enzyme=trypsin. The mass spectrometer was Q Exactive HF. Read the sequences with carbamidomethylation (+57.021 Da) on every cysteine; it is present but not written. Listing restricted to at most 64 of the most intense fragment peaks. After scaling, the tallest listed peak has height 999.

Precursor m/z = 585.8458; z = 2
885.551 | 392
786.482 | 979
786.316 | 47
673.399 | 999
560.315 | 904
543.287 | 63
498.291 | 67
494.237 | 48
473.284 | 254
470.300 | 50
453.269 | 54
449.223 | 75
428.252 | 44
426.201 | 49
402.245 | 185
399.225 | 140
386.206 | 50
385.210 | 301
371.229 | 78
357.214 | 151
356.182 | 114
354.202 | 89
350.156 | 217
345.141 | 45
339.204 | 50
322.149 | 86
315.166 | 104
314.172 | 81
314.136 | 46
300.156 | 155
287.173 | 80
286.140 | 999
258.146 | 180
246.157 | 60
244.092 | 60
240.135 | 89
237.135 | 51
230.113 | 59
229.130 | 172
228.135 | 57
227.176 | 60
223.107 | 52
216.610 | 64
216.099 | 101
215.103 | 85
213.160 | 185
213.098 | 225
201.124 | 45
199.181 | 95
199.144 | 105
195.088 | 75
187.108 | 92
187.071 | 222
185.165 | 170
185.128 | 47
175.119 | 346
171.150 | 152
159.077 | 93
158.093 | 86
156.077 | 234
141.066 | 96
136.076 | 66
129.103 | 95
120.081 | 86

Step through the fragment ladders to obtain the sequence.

At charge 2+, a precursor m/z of 585.8458 gives a neutral mass of 1169.677 Da.

y series | from C-terminus | start H2O + H+ (19.018):
y1 175.119: +156.101 = R
y2 246.157: +71.038 = A
y? 402.245: +156.088 = possibly R, or G + V
y? 473.284: +71.039 = A
y? 560.315: +87.031 = S
y? 673.399: +113.084 = L/I
y? 786.482: +113.083 = L/I
y? 885.551: +99.069 = V
Delta mass, final y ion to intact peptide (MH+): 285.13 = possibly E + R, or V + W

b ladder (N-terminus first), start = proton (1.007):
b? 187.071: +186.064 = possibly W, or A + D, or E + G
b? 286.140: +99.069 = V
b? 385.210: +99.070 = V
b? 498.291: +113.081 = L/I

From these steps alone: <186.064>VVLLSA<156.088>AR. Any L could be I.

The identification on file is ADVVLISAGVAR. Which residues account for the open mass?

186.064 Da is AD, whose residues add up to 186.064.
156.088 Da is GV, whose residues add up to 156.090.
Whole peptide: calculated 1169.677 Da, measured 1169.677.

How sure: very strong
Fragment ions:
b3	286.140
y7	673.399
y8	786.482
y6	560.315
y9	885.551
y1	175.119
b4	385.210
y5	473.284
b2	187.071
y4	402.245
int VL	213.160
a3	258.146
y2-NH3	229.130
int VL-CO	185.165
int VV-CO	171.150
a4	357.214
int VV	199.144
int SAGV	315.166
int SAG	216.099
int LI-CO	199.181
a2	159.077
int DV-CO	187.108
y1-NH3	158.093
int DV	215.103
int DVV	314.172
b5	498.291
y6-NH3	543.287
y2	246.157
int LI	227.176
int AGV	228.135
a5	470.300
int IS	201.124